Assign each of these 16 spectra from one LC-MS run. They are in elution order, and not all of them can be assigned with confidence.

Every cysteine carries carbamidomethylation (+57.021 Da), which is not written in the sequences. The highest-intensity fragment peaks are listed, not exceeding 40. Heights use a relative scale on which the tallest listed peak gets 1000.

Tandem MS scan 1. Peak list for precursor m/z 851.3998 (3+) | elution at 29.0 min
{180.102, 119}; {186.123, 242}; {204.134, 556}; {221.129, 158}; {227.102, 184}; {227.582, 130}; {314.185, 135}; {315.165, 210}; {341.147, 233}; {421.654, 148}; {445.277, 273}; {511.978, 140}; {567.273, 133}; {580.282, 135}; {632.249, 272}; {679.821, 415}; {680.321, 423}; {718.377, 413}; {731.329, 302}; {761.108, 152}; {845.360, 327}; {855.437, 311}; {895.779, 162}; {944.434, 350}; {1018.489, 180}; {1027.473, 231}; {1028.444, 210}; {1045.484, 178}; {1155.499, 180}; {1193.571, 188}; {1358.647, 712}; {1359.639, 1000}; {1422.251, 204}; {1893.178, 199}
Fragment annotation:
  204.134 y2
  445.277 y4
  718.377 y7
  855.437 y8
  1018.489 y9
  1358.647 y12
  679.821 y12++
  632.249 b6
  731.329 b7
  845.360 b8
  944.434 b9
  1045.484 b10
  186.123 y2-H2O
  314.185 y3-H2O
  315.165 y3-NH3
  1027.473 b10-H2O
  1028.444 b10-NH3
  227.102 int. PE
  341.147 int. PEN
  680.321 y12++ isotope
  1359.639 y12 isotope
Proposed sequence: SGDDKEVNVTFPENYHSADLQGK picked at isotope +2
Confidence: very strong
Calculated monoisotopic mass: 2549.1670 Da
Share of listed intensity explained: 78%
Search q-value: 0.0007
Residues the ladder does not order: S1-E6, P12-N14, S17-D19, L20-Q21, G22-K23

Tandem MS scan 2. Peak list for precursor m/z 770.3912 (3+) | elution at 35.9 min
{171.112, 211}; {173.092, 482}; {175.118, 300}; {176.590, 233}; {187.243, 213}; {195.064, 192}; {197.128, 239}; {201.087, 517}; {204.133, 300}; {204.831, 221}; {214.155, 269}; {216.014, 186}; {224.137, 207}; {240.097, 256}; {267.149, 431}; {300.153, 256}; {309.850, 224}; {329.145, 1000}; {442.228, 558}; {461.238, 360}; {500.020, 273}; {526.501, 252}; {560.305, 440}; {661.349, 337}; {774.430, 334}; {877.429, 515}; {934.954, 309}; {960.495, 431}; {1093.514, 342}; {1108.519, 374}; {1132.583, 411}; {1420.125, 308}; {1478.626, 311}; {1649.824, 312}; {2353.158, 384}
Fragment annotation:
  204.133 y2
  461.238 y4
  560.305 y5
  661.349 y6
  774.430 y7
  960.495 y9
  877.429 y15++
  201.087 b2
  329.145 b3
  442.228 b4
  173.092 a2
  300.153 int. GEI
Proposed sequence: AEQLINYCVEKGEITVEQGK picked at isotope +1
Confidence: very strong
Calculated monoisotopic mass: 2307.1417 Da
Share of listed intensity explained: 46%
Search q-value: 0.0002
Residues the ladder does not order: A1-E2, N6-K11, G12-E13, E17-Q18, G19-K20

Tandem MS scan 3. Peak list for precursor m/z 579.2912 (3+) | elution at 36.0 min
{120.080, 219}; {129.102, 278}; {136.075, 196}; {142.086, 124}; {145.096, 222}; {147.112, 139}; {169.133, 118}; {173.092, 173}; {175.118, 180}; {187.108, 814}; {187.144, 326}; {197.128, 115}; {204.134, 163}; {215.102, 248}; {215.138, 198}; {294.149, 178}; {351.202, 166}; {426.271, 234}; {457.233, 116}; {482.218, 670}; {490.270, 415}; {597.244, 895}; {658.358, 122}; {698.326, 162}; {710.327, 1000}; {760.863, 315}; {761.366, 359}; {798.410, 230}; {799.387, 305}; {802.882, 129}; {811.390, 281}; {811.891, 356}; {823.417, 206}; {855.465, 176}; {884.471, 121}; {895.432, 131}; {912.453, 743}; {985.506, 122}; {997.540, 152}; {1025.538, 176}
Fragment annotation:
  175.118 y1
  482.218 y3
  597.244 y4
  710.327 y5
  823.417 y6
  760.863 y12++
  811.390 y13++
  215.138 b2
  798.410 b7
  912.453 b8
  1025.538 b9
  802.882 y13-NH3++
  197.128 b2-H2O
  895.432 b8-NH3
  187.144 a2
  997.540 a9
  120.080 imm(F)
  761.366 y12++ isotope
  811.891 y13++ isotope
Proposed sequence: LTSRPNENILDCFR picked at isotope +1
Confidence: very strong
Calculated monoisotopic mass: 1733.8519 Da
Share of listed intensity explained: 59%
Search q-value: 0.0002
Residues the ladder does not order: S3-E7, C12-F13

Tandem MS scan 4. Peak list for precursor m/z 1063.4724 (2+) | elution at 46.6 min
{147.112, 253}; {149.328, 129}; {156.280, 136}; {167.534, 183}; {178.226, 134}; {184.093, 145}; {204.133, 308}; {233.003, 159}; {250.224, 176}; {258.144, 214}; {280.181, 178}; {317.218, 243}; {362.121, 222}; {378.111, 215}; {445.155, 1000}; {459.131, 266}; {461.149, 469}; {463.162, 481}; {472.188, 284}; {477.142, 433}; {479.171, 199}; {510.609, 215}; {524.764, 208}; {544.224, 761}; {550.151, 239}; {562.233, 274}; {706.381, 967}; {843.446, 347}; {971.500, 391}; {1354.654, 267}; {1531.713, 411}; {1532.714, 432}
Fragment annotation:
  147.112 y1
  204.133 y2
  317.218 y3
  706.381 y6
  843.446 y7
  1531.713 y14
  1532.714 y14 isotope
Proposed sequence: CAFTIGCIDEGGHPEYLGK picked at isotope +2
Confidence: moderate

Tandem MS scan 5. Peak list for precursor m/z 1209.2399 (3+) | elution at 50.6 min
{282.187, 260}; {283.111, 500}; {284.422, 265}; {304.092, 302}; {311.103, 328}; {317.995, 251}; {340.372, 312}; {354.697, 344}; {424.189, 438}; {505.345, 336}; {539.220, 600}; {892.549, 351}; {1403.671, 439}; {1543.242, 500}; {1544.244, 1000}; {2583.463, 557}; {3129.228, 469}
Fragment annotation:
  1543.242 y26++
  311.103 b2
  424.189 b3
  539.220 b4
  283.111 a2
Proposed sequence: M[Oxidation]YIDPIAVQYPENLRDDHYVIATYYCATGR picked at isotope +2
Confidence: weak

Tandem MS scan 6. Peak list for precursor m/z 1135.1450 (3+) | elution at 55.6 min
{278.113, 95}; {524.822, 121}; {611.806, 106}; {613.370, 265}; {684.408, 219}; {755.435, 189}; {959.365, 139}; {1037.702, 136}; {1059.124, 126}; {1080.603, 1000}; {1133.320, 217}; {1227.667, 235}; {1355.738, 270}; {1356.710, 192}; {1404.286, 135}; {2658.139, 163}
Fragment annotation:
  613.370 y5
  684.408 y6
  755.435 y7
  1080.603 y10
  1227.667 y11
  1355.738 y12
  1133.320 b8
Proposed sequence: EM[Oxidation]EECDYCCGFGGSYSVQFPEVAAPLVER picked at isotope +1
Confidence: strong
Calculated monoisotopic mass: 3401.3985 Da
Share of listed intensity explained: 66%
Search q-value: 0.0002
Residues the ladder does not order: E1-C8, C9-V17, P20-V22, P25-R29

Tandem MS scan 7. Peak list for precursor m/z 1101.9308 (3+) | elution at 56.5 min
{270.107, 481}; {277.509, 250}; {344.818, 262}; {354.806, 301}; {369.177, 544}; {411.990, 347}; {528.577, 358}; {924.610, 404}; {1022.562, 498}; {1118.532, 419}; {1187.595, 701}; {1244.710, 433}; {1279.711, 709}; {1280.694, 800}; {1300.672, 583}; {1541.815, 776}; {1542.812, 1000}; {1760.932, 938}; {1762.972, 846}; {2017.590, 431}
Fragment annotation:
  1022.562 y9
  1279.711 y12
  1760.932 y17
  1187.595 b11
  1300.672 b12
  1541.815 b14
  270.107 int. PGD
  369.177 int. PGDV
  1542.812 b14 isotope
Proposed sequence: WTFKPAANVGDILQPGDVIGTVQETPAVLHK picked at isotope +2
Confidence: weak

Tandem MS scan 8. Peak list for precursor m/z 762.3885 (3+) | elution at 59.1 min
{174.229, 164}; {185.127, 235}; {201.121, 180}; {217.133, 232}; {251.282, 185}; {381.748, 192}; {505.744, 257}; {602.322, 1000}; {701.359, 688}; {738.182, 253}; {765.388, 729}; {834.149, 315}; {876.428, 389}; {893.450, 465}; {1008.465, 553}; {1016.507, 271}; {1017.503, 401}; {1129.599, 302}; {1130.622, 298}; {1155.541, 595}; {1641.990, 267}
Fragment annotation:
  602.322 y6
  765.388 y7
  893.450 y8
  1008.465 y9
  1155.541 y10
  701.359 b7
  1016.507 b10
  1129.599 b11
  876.428 y8-NH3
  185.127 int. AL
  201.121 int. TV
  1017.503 b10 isotope
Proposed sequence: SKGNTVNPFALFDQYGADALR picked at isotope +1
Confidence: strong
Calculated monoisotopic mass: 2283.1284 Da
Share of listed intensity explained: 73%
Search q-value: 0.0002
Residues the ladder does not order: S1-N7, P8-A10, G16-R21

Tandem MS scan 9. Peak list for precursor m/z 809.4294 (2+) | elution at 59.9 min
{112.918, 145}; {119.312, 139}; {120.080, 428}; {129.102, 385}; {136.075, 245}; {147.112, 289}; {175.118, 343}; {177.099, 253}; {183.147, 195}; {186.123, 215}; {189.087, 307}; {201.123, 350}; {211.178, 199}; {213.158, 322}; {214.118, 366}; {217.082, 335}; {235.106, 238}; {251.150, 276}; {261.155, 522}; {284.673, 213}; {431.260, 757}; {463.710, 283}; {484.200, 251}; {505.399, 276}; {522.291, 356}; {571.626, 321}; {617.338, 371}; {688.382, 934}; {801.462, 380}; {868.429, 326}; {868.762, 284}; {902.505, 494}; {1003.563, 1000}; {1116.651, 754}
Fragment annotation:
  147.112 y1
  261.155 y3
  431.260 y5
  617.338 y6
  688.382 y7
  801.462 y8
  902.505 y9
  1003.563 y10
  1116.651 y11
  217.082 b2
  129.102 y1-H2O
  186.123 y2-H2O
  484.200 b5-H2O
  189.087 a2
Proposed sequence: SEN[Deamidated]GLLTTIAWGLGGK
Confidence: strong
Calculated monoisotopic mass: 1616.8410 Da
Share of listed intensity explained: 56%
Residues the ladder does not order: S1-E2, N3-L5, G12-L13

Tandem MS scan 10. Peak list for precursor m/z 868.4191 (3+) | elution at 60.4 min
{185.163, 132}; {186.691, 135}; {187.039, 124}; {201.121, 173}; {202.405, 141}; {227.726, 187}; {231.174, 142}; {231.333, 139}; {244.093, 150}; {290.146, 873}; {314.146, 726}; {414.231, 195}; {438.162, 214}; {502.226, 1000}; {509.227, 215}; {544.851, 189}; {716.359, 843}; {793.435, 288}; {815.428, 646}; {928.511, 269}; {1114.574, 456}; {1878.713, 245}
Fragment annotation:
  290.146 y2
  502.226 y4
  716.359 y6
  815.428 y7
  928.511 y8
  1114.574 y10
  314.146 b3
  244.093 int. QD
Proposed sequence: NAQIACDFLQDNVDALVTIPN[Deamidated]DR
Confidence: strong
Calculated monoisotopic mass: 2602.2333 Da
Share of listed intensity explained: 66%
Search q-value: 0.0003
Residues the ladder does not order: N1-Q3, I4-V13, D14-A15, T18-I19, P20-N21, D22-R23

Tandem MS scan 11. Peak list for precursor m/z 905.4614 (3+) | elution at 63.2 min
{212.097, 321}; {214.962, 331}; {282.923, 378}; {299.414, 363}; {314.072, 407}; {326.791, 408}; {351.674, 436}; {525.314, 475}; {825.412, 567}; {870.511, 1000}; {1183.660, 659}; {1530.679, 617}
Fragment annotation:
  870.511 y10
  1183.660 y15
  1530.679 b14
Proposed sequence: ADPDSERDFDAVVLGGGAAGIAAAIAAGR picked at isotope +1
Confidence: weak

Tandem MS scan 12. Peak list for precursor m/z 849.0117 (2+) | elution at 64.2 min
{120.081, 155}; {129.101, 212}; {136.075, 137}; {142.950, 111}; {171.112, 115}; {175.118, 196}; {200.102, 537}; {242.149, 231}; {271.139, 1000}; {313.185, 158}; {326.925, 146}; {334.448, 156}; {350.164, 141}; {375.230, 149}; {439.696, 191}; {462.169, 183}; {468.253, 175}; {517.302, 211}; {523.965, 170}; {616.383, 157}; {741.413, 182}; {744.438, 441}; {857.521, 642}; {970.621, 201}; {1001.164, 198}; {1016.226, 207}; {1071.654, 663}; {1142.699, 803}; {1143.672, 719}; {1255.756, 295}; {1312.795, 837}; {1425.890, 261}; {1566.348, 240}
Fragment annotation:
  175.118 y1
  375.230 y3
  517.302 y5
  616.383 y6
  744.438 y7
  857.521 y8
  970.621 y9
  1071.654 y10
  1142.699 y11
  1255.756 y12
  1312.795 y13
  1425.890 y14
  200.102 b2
  271.139 b3
  171.112 int. LG
  242.149 int. IQ
  313.185 int. QAL
Proposed sequence: AQALGLATLIQVAAVTR picked at isotope +1
Confidence: very strong
Calculated monoisotopic mass: 1695.0043 Da
Share of listed intensity explained: 67%
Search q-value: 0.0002
Residues the ladder does not order: A1-Q2, V15-T16

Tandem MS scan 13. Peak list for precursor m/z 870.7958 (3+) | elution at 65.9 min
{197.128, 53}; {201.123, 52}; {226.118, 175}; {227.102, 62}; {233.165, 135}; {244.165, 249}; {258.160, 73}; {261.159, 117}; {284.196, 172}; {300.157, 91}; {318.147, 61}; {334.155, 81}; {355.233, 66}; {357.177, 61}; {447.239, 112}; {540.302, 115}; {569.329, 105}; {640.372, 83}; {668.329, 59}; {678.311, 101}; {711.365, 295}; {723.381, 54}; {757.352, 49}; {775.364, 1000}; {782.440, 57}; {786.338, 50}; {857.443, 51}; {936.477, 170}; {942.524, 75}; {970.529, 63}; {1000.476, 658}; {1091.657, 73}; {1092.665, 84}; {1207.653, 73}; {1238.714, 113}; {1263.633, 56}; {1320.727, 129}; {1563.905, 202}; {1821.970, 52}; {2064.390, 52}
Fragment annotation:
  244.165 y2
  1091.657 y10
  1238.714 y11
  1563.905 y14
  782.440 y14++
  261.159 b2
  447.239 b3
  233.165 a2
  1092.665 y10 isotope
Proposed sequence: IFWVEQNEPEVFAQTAHILLPK picked at isotope +1
Confidence: moderate
Lower-ranked matches: IFWVEQN[Deamidated]EPEVFAQTAHILLPK (very weak)
Either deamidation, or the instrument picked a heavier isotope.

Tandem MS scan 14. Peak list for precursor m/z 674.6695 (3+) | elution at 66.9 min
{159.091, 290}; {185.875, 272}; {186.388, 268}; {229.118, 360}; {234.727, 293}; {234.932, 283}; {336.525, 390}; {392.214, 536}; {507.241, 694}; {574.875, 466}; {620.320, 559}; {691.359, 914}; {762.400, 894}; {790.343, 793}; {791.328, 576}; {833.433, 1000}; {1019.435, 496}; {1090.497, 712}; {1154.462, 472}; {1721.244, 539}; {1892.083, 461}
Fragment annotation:
  392.214 y4
  507.241 y5
  620.320 y6
  691.359 y7
  762.400 y8
  833.433 y9
  790.343 b6
  229.118 int. LD
  159.091 imm(W)
Proposed sequence: WLDPYDLDAVAAAIDGSTK picked at isotope +1
Confidence: strong
Calculated monoisotopic mass: 2019.9789 Da
Share of listed intensity explained: 54%
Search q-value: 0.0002
Residues the ladder does not order: W1-D6, L7-V10, G16-K19

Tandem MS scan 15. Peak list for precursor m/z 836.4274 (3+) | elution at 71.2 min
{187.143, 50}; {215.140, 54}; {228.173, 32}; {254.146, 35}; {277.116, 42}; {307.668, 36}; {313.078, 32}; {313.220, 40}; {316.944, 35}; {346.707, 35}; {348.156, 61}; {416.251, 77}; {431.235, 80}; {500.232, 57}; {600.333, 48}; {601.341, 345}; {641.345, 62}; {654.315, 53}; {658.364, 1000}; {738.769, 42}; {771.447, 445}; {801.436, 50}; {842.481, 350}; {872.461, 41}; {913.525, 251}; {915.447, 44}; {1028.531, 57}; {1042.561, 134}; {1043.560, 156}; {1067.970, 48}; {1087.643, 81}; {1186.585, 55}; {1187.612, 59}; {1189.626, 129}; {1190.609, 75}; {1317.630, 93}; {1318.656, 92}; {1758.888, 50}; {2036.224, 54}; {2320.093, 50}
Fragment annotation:
  431.235 y3
  601.341 y5
  658.364 y6
  771.447 y7
  842.481 y8
  913.525 y9
  1042.561 y10
  1189.626 y11
  600.333 b6
  915.447 b9
  1028.531 b10
  1186.585 b12
  1317.630 b13
  187.143 int. TL-CO
  215.140 int. TL
  277.116 int. FE
  348.156 int. FEA
  1043.560 y10 isotope
Proposed sequence: GKETLAAEDISAMFEAAIGGIQQR picked at isotope +1
Confidence: very strong
Calculated monoisotopic mass: 2505.2533 Da
Share of listed intensity explained: 75%
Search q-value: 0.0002
Residues the ladder does not order: G1-A6, A7-D9, S11-A12, G20-I21, Q22-R24

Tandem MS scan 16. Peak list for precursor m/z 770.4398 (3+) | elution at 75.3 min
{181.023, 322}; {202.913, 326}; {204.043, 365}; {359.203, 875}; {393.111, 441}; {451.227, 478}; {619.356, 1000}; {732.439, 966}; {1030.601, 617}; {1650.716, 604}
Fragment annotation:
  359.203 y3
  619.356 y5
  732.439 y6
  1030.601 y9
Proposed sequence: IITTSVEGLLSYNALLFIPSR picked at isotope +2
Confidence: weak

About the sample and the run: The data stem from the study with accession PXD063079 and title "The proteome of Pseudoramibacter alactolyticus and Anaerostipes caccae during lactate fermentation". Species listed for the study: Anaerostipes caccae and Pseudoramibacter alactolyticus. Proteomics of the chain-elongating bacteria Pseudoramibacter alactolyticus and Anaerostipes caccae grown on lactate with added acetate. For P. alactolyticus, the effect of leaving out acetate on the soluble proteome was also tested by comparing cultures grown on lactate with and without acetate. Digestion enzyme: trypsin. Instrument used: Q Exactive. Fragmentation used: HCD.